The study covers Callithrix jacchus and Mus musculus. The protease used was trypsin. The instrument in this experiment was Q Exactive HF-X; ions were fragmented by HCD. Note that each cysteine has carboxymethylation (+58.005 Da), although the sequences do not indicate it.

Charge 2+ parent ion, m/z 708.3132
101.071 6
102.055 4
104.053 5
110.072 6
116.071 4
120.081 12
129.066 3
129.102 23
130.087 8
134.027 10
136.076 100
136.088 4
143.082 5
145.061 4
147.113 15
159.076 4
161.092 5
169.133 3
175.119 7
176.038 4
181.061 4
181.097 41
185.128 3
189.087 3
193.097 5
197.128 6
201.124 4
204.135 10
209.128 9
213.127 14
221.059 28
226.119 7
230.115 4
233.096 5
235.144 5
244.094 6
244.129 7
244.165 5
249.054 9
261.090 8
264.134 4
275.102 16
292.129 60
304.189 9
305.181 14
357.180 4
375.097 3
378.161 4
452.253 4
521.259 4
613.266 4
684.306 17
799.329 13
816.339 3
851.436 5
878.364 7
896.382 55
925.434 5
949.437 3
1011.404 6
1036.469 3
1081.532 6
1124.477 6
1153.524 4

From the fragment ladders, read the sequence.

For precursor m/z 708.3132 and charge 2+: neutral mass 1414.612 Da.

y-ion series, C-terminus onward, starting at 19.018 (water plus a proton):
y1 147.113: +128.095 = K
y3 305.181: +158.068 = a gap that could be A + S, or G + T
y4 452.253: +147.072 = F
y5 613.266: +161.013 = C(+58.01)
y6 684.306: +71.040 = A
y7 799.329: +115.023 = D
y8 896.382: +97.053 = P
y9 1011.404: +115.022 = D
y10 1124.477: +113.073 = L/I
Interval from the last y ion to the full peptide (MH+): 291.14 = a gap that could be K + Y

From these steps alone: [291.14 Da]LDPDACF[158.068 Da]K. Mass does not tell L from I, so L stands for either.

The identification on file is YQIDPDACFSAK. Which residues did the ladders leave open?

The gap of 291.14 is YQ, calculated 291.122.
The gap of 158.068 is SA, calculated 158.069.
Peptide mass: 1414.607 Da (calculated).

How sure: 99%
Fragment matches: 136.076 -> immonium Y; 292.129 -> b2; 896.382 -> y8; 129.102 -> y1-H2O; 684.306 -> y6; 275.102 -> b2-NH3; 147.113 -> y1; 305.181 -> y3; 799.329 -> y7; 120.081 -> immonium F; 130.087 -> y1-NH3; 878.364 -> y8-H2O; 101.071 -> immonium Q; 1011.404 -> y9; 1124.477 -> y10; 201.124 -> y2-NH3; 159.076 -> int SA; 357.180 -> int QID; 264.134 -> a2; 452.253 -> y4; 613.266 -> y5